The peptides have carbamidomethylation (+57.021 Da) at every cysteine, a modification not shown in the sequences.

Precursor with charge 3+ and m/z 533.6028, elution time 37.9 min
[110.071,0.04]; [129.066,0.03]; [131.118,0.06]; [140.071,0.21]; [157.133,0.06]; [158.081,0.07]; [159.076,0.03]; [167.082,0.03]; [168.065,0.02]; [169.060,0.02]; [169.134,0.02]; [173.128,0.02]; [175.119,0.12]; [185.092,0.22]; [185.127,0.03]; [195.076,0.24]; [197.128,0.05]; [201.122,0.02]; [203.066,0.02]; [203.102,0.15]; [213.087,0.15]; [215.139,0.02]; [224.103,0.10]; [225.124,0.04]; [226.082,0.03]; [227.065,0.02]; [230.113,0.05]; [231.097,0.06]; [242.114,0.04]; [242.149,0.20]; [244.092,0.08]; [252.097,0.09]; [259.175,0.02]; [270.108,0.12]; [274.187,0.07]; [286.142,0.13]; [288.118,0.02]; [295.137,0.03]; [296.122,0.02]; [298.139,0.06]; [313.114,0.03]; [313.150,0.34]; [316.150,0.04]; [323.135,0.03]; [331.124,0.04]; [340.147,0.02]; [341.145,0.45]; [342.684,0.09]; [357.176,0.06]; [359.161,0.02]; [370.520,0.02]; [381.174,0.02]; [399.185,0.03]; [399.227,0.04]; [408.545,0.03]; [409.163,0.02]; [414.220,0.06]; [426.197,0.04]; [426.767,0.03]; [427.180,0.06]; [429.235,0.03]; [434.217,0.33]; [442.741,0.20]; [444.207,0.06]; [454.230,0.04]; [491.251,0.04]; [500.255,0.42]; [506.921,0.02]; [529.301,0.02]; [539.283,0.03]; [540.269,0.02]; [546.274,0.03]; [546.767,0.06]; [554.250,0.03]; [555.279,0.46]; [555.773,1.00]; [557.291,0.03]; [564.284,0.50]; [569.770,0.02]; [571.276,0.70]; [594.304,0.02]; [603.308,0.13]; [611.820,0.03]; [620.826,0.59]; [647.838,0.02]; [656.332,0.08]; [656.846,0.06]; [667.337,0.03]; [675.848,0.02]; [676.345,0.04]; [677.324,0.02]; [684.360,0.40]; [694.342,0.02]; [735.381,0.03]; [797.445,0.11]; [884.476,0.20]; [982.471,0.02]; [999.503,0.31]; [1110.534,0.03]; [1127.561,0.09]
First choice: ETGALQDSLLHCVR
Confidence: firm
Mods: only the fixed ones | Precursor error: -1.0 ppm | Neutral mass: 1597.787 Da | Order taken from the database: none
Annotation: 110.071 (immonium H), 129.066 (internal-GA), 157.133 (internal-AL-CO), 159.076 (internal-TG), 173.128 (internal-SL-CO), 175.119 (y(1)), 185.127 (internal-AL), 201.122 (internal-SL), 203.066 (internal-DS), 203.102 (a(2)), 213.087 (b(2)-H2O), 230.113 (internal-TGA), 231.097 (b(2)), 242.149 (internal-LQ), 244.092 (internal-QD), 270.108 (b(3)-H2O), 274.187 (y(2)), 286.142 (y(4)++), 288.118 (b(3)), 298.139 (internal-DSL-H2O), 313.114 (internal-QDS-H2O), 316.150 (internal-DSL), 331.124 (internal-QDS), 341.145 (b(4)-H2O), 342.684 (y(5)++), 357.176 (internal-LQD), 399.227 (y(6)++), 429.235 (internal-DSLL), 434.217 (y(3)), 442.741 (y(7)++), 444.207 (internal-LQDS), 454.230 (b(5)-H2O), 491.251 (y(8)-H2O++), 500.255 (y(8)++), 554.250 (y(4)-NH3), 555.279 (y(9)-H2O++), 555.773 (y(9)-NH3++), 564.284 (y(9)++), 571.276 (y(4)), 611.820 (y(10)-H2O++), 620.826 (y(10)++), 647.838 (y(11)-NH3++), 667.337 (y(5)-NH3), 675.848 (y(12)-H2O++), 676.345 (y(12)-NH3++), 684.360 (y(5)), 735.381 (y(13)++), 797.445 (y(6)), 884.476 (y(7)), 982.471 (y(8)-NH3), 999.503 (y(8)), 1110.534 (y(9)-NH3), 1127.561 (y(9))

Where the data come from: Sample conditions: run type: standard. Fragmentation technique: HCD. These are synthetic peptides, not a digest.